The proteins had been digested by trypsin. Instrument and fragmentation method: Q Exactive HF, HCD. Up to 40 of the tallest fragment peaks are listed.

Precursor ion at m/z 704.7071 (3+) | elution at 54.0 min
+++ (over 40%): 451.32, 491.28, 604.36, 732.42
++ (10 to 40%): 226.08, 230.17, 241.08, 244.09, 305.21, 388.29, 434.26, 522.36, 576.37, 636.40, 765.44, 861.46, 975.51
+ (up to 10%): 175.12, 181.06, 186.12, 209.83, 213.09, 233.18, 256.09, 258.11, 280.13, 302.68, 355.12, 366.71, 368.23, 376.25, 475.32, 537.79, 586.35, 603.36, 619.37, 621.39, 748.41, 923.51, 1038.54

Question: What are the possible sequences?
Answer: [TMTpro]-EGLQENVDGTENAK[TMTpro], very strong

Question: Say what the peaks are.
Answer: 451.32 (y(1)+) | 522.36 (y(2)+) | 636.40 (y(3)+) | 765.44 (y(4)+) | 923.51 (y(6)+) | 1038.54 (y(7)+) | 434.26 (b(1)+) | 491.28 (b(2)+) | 604.36 (b(3)+) | 732.42 (b(4)+) | 861.46 (b(5)+) | 975.51 (b(6)+) | 619.37 (y(3)-NH3+) | 748.41 (y(4)-NH3+) | 586.35 (b(3)-H2O+) | 576.37 (a(3)+) | 226.08 (internal EN-H2O) | 244.09 (internal EN) | 258.11 (internal QE) | 305.21 (cleaved tag)

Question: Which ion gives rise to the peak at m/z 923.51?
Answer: The peak at m/z 923.51 comes from y(6)+, that is, the last 6 residues (GTENAK), charge 1+.